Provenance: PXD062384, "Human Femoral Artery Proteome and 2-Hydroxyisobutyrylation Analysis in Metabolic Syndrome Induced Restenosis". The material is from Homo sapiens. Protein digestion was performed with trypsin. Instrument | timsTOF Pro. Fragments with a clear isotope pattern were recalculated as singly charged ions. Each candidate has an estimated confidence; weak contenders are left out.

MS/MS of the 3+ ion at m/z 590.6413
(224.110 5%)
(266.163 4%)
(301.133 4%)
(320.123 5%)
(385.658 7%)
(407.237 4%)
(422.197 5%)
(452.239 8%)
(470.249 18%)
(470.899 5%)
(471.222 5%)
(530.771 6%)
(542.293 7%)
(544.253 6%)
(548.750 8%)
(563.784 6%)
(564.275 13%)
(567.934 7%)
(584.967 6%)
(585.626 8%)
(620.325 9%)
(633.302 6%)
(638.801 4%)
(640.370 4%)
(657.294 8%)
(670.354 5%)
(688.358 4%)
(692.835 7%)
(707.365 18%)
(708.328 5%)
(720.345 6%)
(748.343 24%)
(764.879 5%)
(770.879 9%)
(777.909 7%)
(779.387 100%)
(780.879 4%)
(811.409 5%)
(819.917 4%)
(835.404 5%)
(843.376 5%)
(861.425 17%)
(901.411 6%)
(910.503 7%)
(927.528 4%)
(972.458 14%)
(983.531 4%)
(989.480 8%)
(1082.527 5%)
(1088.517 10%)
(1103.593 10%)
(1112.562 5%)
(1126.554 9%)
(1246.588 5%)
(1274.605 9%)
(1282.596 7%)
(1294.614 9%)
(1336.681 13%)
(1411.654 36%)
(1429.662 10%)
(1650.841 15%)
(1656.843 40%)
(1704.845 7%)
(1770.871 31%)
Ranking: {"IVFGNIHQIYDWHK": "99%"}
Modifications: none | Formula: C85H120N22O20 | Mass error: -1.6 ppm | Share of listed intensity explained: 42% | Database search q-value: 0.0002
Peak identities: {"266.163": "y2-18", "452.239": "y3-18", "470.249": "y3", "563.784": "y8^2", "584.967": "parent-17^3", "620.325": "y9^2", "748.343": "y5", "770.879": "y12-17^2", "779.387": "y12^2", "819.917": "y13-18^2", "861.425": "y6", "972.458": "y7-17", "989.480": "y7", "1126.554": "y8", "1656.843": "y13"}